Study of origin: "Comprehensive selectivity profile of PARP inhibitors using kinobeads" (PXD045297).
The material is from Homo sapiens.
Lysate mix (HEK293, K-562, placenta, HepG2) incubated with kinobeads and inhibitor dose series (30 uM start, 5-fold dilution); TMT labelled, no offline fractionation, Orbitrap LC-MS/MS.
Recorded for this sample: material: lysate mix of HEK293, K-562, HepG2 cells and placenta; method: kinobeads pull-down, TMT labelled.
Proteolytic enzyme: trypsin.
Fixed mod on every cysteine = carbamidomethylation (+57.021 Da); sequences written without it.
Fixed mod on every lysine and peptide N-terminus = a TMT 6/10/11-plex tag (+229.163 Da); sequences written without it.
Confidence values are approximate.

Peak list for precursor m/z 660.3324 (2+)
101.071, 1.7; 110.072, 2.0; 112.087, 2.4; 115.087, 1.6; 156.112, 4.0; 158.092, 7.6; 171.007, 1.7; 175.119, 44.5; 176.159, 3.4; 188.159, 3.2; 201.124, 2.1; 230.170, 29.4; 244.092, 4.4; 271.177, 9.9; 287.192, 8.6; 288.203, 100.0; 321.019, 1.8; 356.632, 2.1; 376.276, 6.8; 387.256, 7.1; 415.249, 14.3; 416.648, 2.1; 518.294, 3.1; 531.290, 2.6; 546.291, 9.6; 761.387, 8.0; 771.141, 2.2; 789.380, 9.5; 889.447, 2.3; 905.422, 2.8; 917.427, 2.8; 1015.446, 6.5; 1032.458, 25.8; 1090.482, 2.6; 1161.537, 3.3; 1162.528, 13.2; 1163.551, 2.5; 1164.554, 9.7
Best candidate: GQMNEQDIR
Match confidence: 0.99
Modifications: only the fixed ones | Mass error: +0.0 ppm | Explained intensity: 82% | Cleavages seen: 7 of 8 | Protein match: Dual specificity mitogen-activated protein kinase kinase 5 (MAP2K5, Q13163) | Order taken from the database: N4-E5
Fragment matches: 288.203 = y2, 175.119 = y1, 230.170 = tag ion, 1032.458 = b7, 415.249 = b2, 271.177 = y2-NH3, 546.291 = b3, 789.380 = b5, 287.192 = b1, 761.387 = a5, 158.092 = y1-NH3, 387.256 = a2, 1015.446 = b7-NH3, 244.092 = internal-NE, 518.294 = a3, 917.427 = b6, 905.422 = y7, 531.290 = y4, 112.087 = imm R-NH3, 101.071 = imm Q